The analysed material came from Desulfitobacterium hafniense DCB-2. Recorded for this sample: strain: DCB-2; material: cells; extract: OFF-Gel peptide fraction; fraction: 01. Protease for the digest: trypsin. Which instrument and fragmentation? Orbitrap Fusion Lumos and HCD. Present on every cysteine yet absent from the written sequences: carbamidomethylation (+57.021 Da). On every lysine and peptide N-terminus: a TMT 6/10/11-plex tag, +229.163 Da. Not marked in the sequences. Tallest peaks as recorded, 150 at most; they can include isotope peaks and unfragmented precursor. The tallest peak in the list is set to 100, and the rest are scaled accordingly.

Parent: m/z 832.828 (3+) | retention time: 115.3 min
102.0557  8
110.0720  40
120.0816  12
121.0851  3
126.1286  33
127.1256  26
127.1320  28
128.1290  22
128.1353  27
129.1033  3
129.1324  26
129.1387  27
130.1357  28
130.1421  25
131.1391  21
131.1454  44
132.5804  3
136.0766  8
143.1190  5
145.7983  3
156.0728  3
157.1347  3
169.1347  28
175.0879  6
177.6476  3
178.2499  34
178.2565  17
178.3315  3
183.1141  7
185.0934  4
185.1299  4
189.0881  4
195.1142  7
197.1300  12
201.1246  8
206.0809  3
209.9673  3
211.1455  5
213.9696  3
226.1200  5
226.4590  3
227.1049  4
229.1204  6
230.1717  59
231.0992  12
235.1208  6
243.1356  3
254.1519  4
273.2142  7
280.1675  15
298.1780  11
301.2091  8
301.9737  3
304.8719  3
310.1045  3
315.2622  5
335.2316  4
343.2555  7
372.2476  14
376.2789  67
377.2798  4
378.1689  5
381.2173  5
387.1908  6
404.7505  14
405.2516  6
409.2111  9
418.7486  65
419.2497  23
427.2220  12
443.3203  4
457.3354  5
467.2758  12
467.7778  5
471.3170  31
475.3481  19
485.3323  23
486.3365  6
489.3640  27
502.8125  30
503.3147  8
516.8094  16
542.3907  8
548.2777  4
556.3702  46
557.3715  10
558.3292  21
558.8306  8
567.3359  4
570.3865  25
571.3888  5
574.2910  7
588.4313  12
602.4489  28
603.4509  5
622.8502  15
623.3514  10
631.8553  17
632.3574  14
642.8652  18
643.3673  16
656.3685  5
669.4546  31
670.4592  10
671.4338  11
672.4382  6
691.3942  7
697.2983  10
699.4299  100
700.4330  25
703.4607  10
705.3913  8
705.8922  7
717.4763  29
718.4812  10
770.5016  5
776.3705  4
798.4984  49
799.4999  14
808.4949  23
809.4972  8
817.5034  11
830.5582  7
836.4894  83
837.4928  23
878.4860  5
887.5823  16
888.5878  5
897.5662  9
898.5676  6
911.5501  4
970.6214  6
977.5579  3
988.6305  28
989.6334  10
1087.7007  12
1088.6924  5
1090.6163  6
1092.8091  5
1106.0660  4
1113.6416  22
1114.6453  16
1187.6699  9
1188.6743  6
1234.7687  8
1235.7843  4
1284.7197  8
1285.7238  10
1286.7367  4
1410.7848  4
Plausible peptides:
- IQVEHPVTEFVTGIDLLK (almost certain)
Modified residues: only the fixed ones | Elemental formula: C110[13C]8H192N24[15N]2O32 | Backbone bonds with an ion: 17 of 17 | Organism: Desulfitobacterium hafniense | Precursor neutral mass: 2495.462 Da
Interpreted peaks:
- 102.0557: immonium E
- 110.0720: immonium H
- 120.0816: immonium F
- 121.0851: immonium F isotope
- 126.1286: reporter ion
- 127.1256: reporter ion
- 127.1320: reporter ion
- 128.1290: reporter ion
- 128.1353: reporter ion
- 129.1324: reporter ion
- 129.1387: reporter ion
- 130.1357: reporter ion
- 130.1421: reporter ion
- 131.1391: reporter ion
- 131.1454: reporter ion
- 169.1347: internal-PV-CO
- 183.1141: internal-VT-H2O
- 197.1300: internal-PV
- 201.1246: internal-VT
- 229.1204: internal-VE
- 230.1717: intact tag
- 231.0992: internal-TE
- 235.1208: internal-HP
- 280.1675: internal-PVT-H2O
- 298.1780: internal-PVT
- 315.2622: a1
- 343.2555: b1
- 376.2789: y1
- 377.2798: y1 isotope
- 378.1689: internal-TEF
- 387.1908: internal-TGID
- 418.7486: b5 2+
- 419.2497: b5 2+ isotope
- 427.2220: internal-PVTE
- 443.3203: a2
- 467.2758: b6 2+
- 467.7778: b6 2+ isotope
- 471.3170: b2
- 489.3640: y2
- 516.8094: b7 2+
- 542.3907: a3
- 558.3292: b8-H2O 2+
- 558.8306: b8-H2O 2+ isotope
- 567.3359: b8 2+
- 570.3865: b3
- 571.3888: b3 isotope
- 574.2910: internal-PVTEF
- 602.4489: y3
- 603.4509: y3 isotope
- 622.8502: b9-H2O 2+
- 623.3514: b9-H2O 2+ isotope
- 631.8553: b9 2+
- 632.3574: b9 2+ isotope
- 671.4338: a4
- 672.4382: a4 isotope
- 699.4299: b4
- 700.4330: b4 isotope
- 705.3913: b10 2+
- 705.8922: b10 2+ isotope
- 717.4763: y4
- 718.4812: y4 isotope
- 808.4949: a5
- 809.4972: a5 isotope
- 830.5582: y5
- 836.4894: b5
- 837.4928: b5 isotope
- 887.5823: y6
- 888.5878: y6 isotope
- 970.6214: y7-H2O
- 988.6305: y7
- 989.6334: y7 isotope
- 1087.7007: y8
- 1234.7687: y9